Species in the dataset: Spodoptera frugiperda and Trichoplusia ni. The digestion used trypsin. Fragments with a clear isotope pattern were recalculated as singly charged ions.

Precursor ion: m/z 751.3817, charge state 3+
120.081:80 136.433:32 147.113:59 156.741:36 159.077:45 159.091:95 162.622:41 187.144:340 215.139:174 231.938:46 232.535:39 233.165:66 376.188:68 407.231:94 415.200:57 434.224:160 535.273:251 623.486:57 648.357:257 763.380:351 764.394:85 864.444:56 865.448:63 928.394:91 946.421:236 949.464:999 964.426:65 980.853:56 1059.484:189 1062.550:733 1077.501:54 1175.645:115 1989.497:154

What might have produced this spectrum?
TLASSSQDSSLILWDLTTGEK
Chance of being right: 0.99

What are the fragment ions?
- y1, 147.11
- AS internal, 159.08
- W immonium, 159.09
- a2, 187.14
- b2, 215.14
- LWD internal, 415.20
- y4, 434.22
- y5, 535.27
- y6, 648.36
- y7, 763.38
- b10-H2O, 946.42
- y8, 949.46
- b10, 964.43
- b11-H2O, 1059.48
- y9, 1062.55
- b11, 1077.50
- y10, 1175.65

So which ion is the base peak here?
The identity of the m/z 949.464 peak is y8: the last 8 residues (WDLTTGEK), charge 1+.